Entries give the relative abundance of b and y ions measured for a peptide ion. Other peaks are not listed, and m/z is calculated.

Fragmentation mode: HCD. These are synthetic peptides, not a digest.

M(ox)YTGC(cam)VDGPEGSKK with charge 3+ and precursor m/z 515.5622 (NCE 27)
147.11=46[y1] 210.13=18[y4++] 275.21=16[y2] 311.11=205[b2] 323.18=211[y6++] 351.69=644[y7++]
362.24=12[y3] 409.21=192[y8++] 412.15=50[b3] 419.26=126[y4] 458.74=135[y9++] 469.18=20[b4]
538.76=98[y10++] 548.30=76[y5] 567.27=434[y11++] 617.79=999[y12++] 629.21=224[b5] 645.36=192[y6]
699.32=298[y13++] 702.38=366[y7] 728.27=36[b6] 817.41=328[y8] 843.30=51[b7] 900.32=18[b8]
916.47=55[y9] 1076.50=5[y10] 1133.53=13[y11]

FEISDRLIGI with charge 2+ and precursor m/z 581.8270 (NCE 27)
132.10=88[y1] 189.12=216[y2] 277.12=735[b2] 302.21=27[y3] 390.20=29[b3] 431.23=67[b7++]
443.77=34[y8++] 571.39=44[y5] 686.42=100[y6] 748.36=40[b6] 773.45=664[y7] 861.45=190[b7]
886.54=999[y8] 974.53=236[b8] 1015.58=118[y9] 1031.55=82[b9]

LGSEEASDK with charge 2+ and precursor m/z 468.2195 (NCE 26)
147.11=150[y1] 171.11=307[b2] 258.14=66[b3] 349.17=59[y3] 383.17=113[y7++] 420.21=125[y4]
549.25=188[y5] 678.29=134[y6] 765.33=617[y7] 822.35=999[y8]

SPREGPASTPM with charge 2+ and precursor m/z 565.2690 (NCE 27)
150.06=5[y1] 185.09=3[b2] 247.11=999[y2] 312.66=1[b6++] 341.19=8[b3] 348.16=56[y3]
391.69=8[b8++] 435.19=3[y4] 442.22=17[b9++] 470.24=7[b4] 473.23=7[y9++] 490.74=11[b10++]
521.75=3[y10++] 527.26=10[b5] 603.28=4[y6] 624.31=3[b6] 660.30=2[y7] 695.35=76[b7]
782.38=70[b8] 789.34=1[y8] 883.43=617[b9] 945.45=3[y9]

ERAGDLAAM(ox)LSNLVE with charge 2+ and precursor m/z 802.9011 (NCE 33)
148.06=206[y1] 247.13=419[y2] 286.15=60[b2] 357.18=67[b7++] 357.19=67[b3] 360.21=31[y3]
392.70=205[b8++] 466.22=738[b9++] 522.76=242[b10++] 529.24=281[b5] 561.29=7[y5] 566.28=162[b11++]
623.30=198[b12++] 642.32=159[b6] 674.37=15[y6] 679.84=999[b13++] 713.36=320[b7] 729.37=10[b14++]
738.38=9[y14++] 784.39=452[b8] 931.43=497[b9] 1044.51=165[b10] 1131.55=107[b11] 1245.59=311[b12]
1358.67=170[b13] 1457.74=8[b14]